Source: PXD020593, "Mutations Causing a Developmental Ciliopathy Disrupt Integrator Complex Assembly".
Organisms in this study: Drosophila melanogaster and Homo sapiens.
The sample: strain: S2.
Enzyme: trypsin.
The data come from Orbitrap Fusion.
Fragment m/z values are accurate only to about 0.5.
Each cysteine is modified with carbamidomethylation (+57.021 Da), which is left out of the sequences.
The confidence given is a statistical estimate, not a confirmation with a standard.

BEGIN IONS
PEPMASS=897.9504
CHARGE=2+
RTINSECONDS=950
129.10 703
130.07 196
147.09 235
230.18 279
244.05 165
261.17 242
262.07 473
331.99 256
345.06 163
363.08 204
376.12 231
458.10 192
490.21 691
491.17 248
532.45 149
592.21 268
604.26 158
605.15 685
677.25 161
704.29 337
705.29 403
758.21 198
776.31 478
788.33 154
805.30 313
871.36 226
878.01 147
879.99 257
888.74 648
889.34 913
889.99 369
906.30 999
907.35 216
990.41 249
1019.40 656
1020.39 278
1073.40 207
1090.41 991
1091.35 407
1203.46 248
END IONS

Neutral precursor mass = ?
The m/z less the proton mass (1.00728), all multiplied by 2, is 1793.886 Da.

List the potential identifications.
KTCTTLALTTVDNNDK
Confidence: 99%
Other contenders: none in contention

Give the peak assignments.
129.10  y1-18
147.09  y1
230.18  b2
244.05  y2-18
262.07  y2
376.12  y3
490.21  y4
491.17  b4
592.21  b5
605.15  y5
677.25  a6
704.29  y6
705.29  b6
758.21  b7-18
776.31  b7
788.33  y7-17
805.30  y7
871.36  b8-18
888.74  prec-18^2
906.30  y8
907.35  y8 M+1
990.41  b9
1019.40  y9
1020.39  y9 M+1
1073.40  y10-17 or b10-18
1090.41  y10
1091.35  y10 M+1
1203.46  y11